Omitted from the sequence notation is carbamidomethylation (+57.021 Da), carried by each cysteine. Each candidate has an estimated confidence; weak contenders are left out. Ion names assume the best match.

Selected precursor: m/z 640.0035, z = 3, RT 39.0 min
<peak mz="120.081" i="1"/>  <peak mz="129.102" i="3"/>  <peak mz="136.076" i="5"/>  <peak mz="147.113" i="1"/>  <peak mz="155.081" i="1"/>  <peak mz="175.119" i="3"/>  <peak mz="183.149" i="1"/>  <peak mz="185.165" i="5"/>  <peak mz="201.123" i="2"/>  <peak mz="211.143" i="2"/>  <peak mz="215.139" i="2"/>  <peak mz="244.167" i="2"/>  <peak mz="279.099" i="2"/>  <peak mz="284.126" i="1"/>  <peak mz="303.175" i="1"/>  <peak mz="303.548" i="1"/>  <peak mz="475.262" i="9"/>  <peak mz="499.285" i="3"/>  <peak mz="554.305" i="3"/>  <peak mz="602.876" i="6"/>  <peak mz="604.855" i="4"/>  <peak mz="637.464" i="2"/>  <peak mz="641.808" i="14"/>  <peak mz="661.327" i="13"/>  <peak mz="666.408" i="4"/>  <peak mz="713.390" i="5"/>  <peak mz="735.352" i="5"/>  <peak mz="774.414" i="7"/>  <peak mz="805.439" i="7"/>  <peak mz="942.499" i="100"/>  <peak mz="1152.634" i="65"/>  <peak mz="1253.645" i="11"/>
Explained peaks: 175.119: y1; 475.262: y4; 661.327: y6; 774.414: y7; 942.499: y9; 1152.634: y11; 185.165: a2; 183.149: internal PL-28; 211.143: internal PL; 279.099: internal YD; 136.076: imm Y
Peptide candidates:
  LVYDSSTPLPALADGKDR	0.90
Molecular formula: C84H136N22O29; Theoretical neutral mass: 1916.9844 Da; Intensity explained: 72%; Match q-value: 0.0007; Species: Chlamydomonas reinhardtii; Residues whose order the peaks leave open: L1-T7, P8-L9, P10-A11, A13-D14, G15-D17

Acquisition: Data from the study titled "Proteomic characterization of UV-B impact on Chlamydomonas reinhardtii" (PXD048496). Derived from Chlamydomonas reinhardtii. Sample details: material: cells, membrane-enriched pellet; treatment: control (UV-B blocked); time: 16 h; medium: High Salt Medium. Protease: trypsin. Acquisition was done on Q Exactive HF.